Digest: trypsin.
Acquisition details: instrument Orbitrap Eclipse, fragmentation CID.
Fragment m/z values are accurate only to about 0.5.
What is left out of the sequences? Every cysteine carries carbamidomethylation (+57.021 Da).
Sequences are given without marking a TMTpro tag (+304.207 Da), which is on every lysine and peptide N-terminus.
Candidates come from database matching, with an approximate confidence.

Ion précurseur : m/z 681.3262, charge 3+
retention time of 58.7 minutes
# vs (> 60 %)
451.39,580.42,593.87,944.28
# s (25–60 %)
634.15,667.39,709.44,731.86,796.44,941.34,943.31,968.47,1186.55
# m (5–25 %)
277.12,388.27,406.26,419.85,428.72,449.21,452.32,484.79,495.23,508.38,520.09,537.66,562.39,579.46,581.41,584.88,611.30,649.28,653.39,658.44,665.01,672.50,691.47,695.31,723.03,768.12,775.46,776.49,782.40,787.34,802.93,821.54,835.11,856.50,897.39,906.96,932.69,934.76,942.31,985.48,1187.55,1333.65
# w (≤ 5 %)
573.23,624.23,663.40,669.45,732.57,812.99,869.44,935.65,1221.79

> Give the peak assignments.
y1 (451.39), y2 (580.42), y3 (709.44), y4 (856.50), y4²⁺ (428.72), y5²⁺ (537.66), y6²⁺ (573.23), b3 (695.31), b4 (782.40), b5 (897.39), b5²⁺ (449.21), b6 (968.47), b6²⁺ (484.79), b7 (1186.55), b7²⁺ (593.87), b8 (1333.65), b9²⁺ (731.86), y2-H2O (562.39), y3-H2O (691.47), b7-H2O²⁺ (584.88), b8-H2O²⁺ (658.44), b9-H2O²⁺ (723.03), a3 or b8²⁺ (667.39), y2 13C (581.41), b7 13C (1187.55)

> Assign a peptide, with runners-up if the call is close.
M[+15.9949]NESDAW[+31.9898]FEEK (90%)

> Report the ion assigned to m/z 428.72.
Ion: y4²⁺. m/z: 428.72. Corresponds to the last 4 residues (FEEK), charge 2+.

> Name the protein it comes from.
Sorting nexin-2 (SNX2, O60749), residues 299 to 309.

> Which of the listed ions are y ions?
y1, y2, y3, y4, y5 and y6.

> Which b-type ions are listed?
b3, b4, b5, b6, b7, b8 and b9.